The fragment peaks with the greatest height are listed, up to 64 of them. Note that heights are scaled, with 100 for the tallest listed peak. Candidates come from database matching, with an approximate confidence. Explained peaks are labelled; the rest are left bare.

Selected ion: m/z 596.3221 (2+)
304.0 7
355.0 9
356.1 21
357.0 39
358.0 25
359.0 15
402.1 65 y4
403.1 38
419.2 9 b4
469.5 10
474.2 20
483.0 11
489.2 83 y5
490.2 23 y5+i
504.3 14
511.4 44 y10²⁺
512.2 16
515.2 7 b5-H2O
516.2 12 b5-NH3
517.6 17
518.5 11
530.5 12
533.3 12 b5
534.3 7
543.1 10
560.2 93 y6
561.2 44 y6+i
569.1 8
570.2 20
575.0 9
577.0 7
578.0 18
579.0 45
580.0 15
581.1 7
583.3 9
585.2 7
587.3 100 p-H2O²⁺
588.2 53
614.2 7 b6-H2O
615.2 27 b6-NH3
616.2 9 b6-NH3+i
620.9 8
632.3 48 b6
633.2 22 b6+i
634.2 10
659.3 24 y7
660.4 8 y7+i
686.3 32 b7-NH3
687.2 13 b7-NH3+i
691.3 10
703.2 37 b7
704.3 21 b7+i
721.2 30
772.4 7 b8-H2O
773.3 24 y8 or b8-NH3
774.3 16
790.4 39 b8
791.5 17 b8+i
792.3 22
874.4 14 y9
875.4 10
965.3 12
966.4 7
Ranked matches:
#1 GIFTNVASPSAK (prob. 0.99)
Formula: C53H86N14O17
Monoisotopic mass: 1190.6295 Da
Mass error: +0.1 ppm
Share of listed intensity explained: 58%
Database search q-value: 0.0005

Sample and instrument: Digestion of the proteins employed trypsin. The spectra were recorded with CID fragmentation. Fragment m/z values are accurate only to about 0.5.